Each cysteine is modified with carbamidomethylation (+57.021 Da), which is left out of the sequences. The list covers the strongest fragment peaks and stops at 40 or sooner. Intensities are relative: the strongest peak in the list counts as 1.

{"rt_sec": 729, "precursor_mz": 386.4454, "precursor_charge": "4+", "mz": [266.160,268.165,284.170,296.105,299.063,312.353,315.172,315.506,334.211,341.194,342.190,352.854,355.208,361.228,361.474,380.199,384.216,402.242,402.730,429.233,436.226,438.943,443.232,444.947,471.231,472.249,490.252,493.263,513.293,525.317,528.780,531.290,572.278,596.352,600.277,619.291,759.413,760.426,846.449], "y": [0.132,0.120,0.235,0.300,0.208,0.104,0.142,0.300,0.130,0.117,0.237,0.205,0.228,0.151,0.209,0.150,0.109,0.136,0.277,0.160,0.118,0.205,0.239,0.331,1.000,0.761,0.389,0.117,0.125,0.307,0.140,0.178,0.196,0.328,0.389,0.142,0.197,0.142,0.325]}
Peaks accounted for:
  284.170 y2
  355.208 y3
  525.317 y5
  596.352 y6
  759.413 y7
  846.449 y8
  472.249 y9++
  315.172 y9+++
  342.190 b3
  471.231 b4
  600.277 b5
  266.160 y2-H2O
  572.278 a5
Possible sequences:
1. ARNEEPSYAGLAHK: 99%
Modified residues: none; Calculated mass: 1541.7587 Da; Precursor mass error: -4.0 ppm; Matched intensity: 48%; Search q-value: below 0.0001; Source protein: DNA gyrase subunit A (gyrA, Q1DE91); Precursor neutral mass: 1541.752 Da; Residues whose order the peaks leave open: A1-N3, G10-L11, H13-K14

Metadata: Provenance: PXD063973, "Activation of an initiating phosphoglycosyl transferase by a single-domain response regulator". The sample was sourced from Myxococcus xanthus DK 1622. Sample conditions: strain: DK1622 background; material: cells. Protein cleavage by trypsin. The instrument in this experiment was Orbitrap Exploris 480; ions were fragmented by HCD.